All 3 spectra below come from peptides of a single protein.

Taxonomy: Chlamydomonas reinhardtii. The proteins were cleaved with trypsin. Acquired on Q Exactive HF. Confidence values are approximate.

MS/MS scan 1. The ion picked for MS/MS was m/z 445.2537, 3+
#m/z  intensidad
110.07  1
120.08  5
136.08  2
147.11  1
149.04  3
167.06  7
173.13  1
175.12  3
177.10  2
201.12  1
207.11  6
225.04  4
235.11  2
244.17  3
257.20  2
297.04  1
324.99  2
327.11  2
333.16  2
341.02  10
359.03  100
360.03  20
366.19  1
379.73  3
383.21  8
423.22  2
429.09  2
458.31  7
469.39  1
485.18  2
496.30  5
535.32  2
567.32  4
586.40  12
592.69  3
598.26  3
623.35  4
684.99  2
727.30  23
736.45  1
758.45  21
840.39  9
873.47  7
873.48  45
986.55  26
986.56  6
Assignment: ISFIDGDKGILR 0.99
What each peak is: 175.12 is y1, 458.31 is y4, 586.40 is y5, 758.45 is y7, 379.73 is y7^2, 873.48 is y8, 986.56 is y9, 567.32 is y10^2, 201.12 is b2, 173.13 is a2, 120.08 is Imm-F

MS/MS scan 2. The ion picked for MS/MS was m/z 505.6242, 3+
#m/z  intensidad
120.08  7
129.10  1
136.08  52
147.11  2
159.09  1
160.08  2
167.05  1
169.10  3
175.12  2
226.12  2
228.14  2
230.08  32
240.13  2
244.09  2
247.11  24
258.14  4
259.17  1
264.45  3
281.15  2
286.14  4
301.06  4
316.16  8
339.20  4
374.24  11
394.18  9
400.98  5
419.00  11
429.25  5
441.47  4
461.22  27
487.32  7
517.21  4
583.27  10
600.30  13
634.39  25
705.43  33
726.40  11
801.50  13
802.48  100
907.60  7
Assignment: IGSVENIPAFIAGVK 0.99
What each peak is: 147.11 is y1, 374.24 is y4, 487.32 is y5, 634.39 is y6, 705.43 is y7, 802.48 is y8, 258.14 is b3, 600.30 is b6, 129.10 is y1-H2O, 240.13 is b3-H2O, 339.20 is b4-H2O, 583.27 is b6-NH3, 169.10 is int PA, 228.14 is int NI, 244.09 is int EN, 316.16 is int PAF, 429.25 is int IPAF, 120.08 is Imm-F

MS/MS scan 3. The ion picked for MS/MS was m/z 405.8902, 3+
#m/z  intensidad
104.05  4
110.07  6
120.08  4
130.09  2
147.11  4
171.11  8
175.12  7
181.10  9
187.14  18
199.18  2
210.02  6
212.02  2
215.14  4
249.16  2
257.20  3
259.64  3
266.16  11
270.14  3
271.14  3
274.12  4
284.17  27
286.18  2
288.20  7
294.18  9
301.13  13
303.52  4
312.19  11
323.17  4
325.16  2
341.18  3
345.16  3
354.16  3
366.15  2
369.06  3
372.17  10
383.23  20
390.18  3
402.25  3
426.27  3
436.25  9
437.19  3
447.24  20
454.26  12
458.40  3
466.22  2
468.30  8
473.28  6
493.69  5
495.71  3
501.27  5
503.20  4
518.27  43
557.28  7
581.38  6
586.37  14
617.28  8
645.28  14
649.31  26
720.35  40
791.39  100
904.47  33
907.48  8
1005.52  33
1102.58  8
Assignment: IPTIAAMAYHK 0.99
What each peak is: 147.11 is y1, 284.17 is y2, 447.24 is y3, 518.27 is y4, 259.64 is y4^2, 649.31 is y5, 325.16 is y5^2, 720.35 is y6, 791.39 is y7, 904.47 is y8, 1005.52 is y9, 1102.58 is y10, 312.19 is b3, 130.09 is y1-NH3, 266.16 is y2-H2O, 294.18 is b3-H2O, 187.14 is int TI-CO, 215.14 is int TI, 274.12 is int AAM, 286.18 is int TIA, 301.13 is int YH, 345.16 is int AAMA, 366.15 is int MAY, 372.17 is int AYH, 383.23 is int PTIA, 454.26 is int PTIAA, 104.05 is Imm-M, 110.07 is Imm-H

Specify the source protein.
Citrate synthase (CHLRE_03g149100v5, A0A2K3DVJ7).

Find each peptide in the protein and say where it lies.
ISFIDGDKGILR (92-103), IPTIAAMAYHK (211-221), IGSVENIPAFIAGVK (321-335).

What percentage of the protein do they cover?
38 out of 495 residues (8%).